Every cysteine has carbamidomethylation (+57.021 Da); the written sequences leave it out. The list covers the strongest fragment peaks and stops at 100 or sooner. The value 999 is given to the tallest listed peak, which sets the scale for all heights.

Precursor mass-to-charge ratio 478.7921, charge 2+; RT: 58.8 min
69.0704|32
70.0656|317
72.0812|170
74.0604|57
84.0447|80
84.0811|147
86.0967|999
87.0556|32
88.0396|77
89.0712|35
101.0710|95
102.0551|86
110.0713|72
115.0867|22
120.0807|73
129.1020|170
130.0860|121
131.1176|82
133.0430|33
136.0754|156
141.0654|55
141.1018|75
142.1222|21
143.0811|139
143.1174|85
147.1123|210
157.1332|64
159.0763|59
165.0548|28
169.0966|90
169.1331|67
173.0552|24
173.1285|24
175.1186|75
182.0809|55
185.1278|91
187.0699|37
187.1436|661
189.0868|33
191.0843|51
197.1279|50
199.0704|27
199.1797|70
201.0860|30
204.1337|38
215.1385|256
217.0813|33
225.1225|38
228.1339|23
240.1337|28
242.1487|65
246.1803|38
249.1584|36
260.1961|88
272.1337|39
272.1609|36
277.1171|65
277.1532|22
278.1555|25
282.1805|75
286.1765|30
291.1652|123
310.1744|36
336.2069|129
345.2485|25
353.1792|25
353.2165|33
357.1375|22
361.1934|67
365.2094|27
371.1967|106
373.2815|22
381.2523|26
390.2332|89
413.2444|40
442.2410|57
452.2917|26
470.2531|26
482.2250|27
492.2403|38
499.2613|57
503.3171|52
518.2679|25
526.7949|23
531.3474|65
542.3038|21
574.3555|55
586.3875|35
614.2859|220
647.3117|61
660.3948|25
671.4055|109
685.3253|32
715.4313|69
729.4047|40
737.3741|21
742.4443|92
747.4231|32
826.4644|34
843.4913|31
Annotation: y1 (147.1123) | y2 (246.1803) | y3 (345.2485) | y5 (586.3875) | y6 (715.4313) | y7 (843.4913) | b2 (242.1487) | y1-18 (129.1020) | y1-17 (130.0860) | y7-17 (826.4644) | y7-18^2+ (413.2444) | b2-17 (225.1225) | b3-18 (353.1792) | imm(V) (72.0812) | imm(E-18) (84.0447) | imm(K-17) (84.0811) | imm(L/I) (86.0967) | imm(Q) (101.0710) | imm(E) (102.0551)
Best candidate: IQEIQVVK
How sure: 99%
Calculated monoisotopic mass: 955.5702 Da; Precursor error: -0.6 ppm; Bond coverage: 6 of 7; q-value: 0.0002; Protein: Large ribosomal subunit protein bL19m (Mrpl19, Q9D338); Species: Mus musculus; Measured neutral mass: 955.570 Da; Residues the ladder does not order: I4-Q5
Probably mixed in: RDVAGDASESALLK [z=3] - y2 (260.1961) | b2 (272.1337) | y3 (373.2815) | b4 (442.2410) | b5 (499.2613) | y5 (531.3474) | b6 (614.2859) | y6 (660.3948) | b7 (685.3253) | y7 (747.4231)

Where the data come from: The biological source of the sample is Mus musculus. Sample conditions: genotype: wild type. Enzyme: trypsin. Measured on Q Exactive Plus (HCD).